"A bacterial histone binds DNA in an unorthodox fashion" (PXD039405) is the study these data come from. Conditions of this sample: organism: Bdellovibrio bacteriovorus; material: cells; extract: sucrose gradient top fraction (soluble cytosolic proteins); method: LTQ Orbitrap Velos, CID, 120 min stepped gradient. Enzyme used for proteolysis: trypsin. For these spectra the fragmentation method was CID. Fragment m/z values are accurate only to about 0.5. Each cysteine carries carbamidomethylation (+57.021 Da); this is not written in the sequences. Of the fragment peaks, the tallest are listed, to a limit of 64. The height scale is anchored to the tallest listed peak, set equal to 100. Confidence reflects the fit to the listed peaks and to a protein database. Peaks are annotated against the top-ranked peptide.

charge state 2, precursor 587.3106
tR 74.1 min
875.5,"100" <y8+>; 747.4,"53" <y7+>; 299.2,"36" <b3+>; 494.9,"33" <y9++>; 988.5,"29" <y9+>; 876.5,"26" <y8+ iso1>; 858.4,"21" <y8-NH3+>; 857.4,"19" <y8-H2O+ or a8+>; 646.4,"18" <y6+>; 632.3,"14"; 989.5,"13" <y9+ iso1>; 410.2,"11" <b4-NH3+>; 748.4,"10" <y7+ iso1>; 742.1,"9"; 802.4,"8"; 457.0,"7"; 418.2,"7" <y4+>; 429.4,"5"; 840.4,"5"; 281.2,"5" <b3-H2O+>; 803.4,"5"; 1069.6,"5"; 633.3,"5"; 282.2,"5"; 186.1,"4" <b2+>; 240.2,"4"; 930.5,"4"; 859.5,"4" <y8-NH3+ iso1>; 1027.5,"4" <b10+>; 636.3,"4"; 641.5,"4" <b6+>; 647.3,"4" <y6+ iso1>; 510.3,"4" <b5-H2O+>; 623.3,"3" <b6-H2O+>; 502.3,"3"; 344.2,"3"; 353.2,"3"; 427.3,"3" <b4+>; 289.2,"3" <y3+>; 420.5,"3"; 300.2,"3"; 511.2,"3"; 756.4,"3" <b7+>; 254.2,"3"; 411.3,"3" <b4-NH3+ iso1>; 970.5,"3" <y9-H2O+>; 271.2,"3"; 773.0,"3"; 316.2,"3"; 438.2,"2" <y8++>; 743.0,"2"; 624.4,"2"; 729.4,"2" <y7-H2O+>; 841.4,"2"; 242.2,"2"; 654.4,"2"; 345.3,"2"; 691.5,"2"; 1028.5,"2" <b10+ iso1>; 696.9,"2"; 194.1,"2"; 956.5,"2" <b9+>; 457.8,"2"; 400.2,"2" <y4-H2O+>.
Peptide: NAIQTLDEAAK
Match probability: 99%
Also possible: none in contention
Modified residues: none | Monoisotopic mass: 1172.6037 Da | Precursor mass error: +2.5 ppm | Share of listed intensity explained: 77% | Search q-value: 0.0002 | From protein: Glutamate dehydrogenase (B9G79_14870, A0A1Z3NB90) | Protein positions: 16-26 | Organism: Bdellovibrio bacteriovorus | Observed mass: 1172.607 Da